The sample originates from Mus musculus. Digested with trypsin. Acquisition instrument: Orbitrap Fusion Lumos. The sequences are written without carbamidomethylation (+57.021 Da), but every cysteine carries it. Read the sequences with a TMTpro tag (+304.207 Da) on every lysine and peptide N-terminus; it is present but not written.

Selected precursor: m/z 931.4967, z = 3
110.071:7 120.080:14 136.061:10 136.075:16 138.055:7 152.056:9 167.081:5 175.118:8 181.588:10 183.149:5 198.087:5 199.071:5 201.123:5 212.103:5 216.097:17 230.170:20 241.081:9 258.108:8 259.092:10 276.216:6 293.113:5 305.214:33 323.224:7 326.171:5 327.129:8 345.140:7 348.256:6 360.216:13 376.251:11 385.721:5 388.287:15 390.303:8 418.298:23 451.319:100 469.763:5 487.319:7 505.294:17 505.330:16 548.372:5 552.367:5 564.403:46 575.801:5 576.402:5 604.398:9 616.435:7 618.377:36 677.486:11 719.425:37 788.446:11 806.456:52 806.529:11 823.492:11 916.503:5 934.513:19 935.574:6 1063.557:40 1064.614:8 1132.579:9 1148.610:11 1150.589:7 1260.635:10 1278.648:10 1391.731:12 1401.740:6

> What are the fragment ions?
m/z 451.319: y1 +K
m/z 564.403: y2 +L
m/z 677.486: y3 +L
m/z 806.529: y4 +E
m/z 935.574: y5 +E
m/z 1064.614: y6 +E
m/z 1401.740: y9 +SSY
m/z 376.251: b1 +A
m/z 505.294: b2 +E
m/z 618.377: b3 +I
m/z 719.425: b4 +T
m/z 806.456: b5 +S
m/z 934.513: b6 +Q
m/z 1063.557: b7 +E
m/z 1150.589: b8 +S
m/z 1278.648: b9 +Q
m/z 1391.731: b10 +I
m/z 788.446: b5-H2O
m/z 916.503: b6-H2O
m/z 1132.579: b8-H2O
m/z 1260.635: b9-H2O
m/z 348.256: a1
m/z 198.087: int SQ-H2O
m/z 201.123: int IS
m/z 216.097: int SQ
m/z 241.081: int EE-H2O
m/z 258.108: int QE
m/z 259.092: int EE
m/z 293.113: int YE
m/z 327.129: int SQE-H2O
m/z 345.140: int SQE
m/z 136.075: imm Y
m/z 305.214: cleaved tag

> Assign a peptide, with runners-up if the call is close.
{"AEITSQESQISSYEEELLK": 0.99}

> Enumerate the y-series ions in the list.
y1, y2, y3, y4, y5, y6 and y9.

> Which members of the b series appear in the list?
b1, b2, b3, b4, b5, b6, b7, b8, b9 and b10.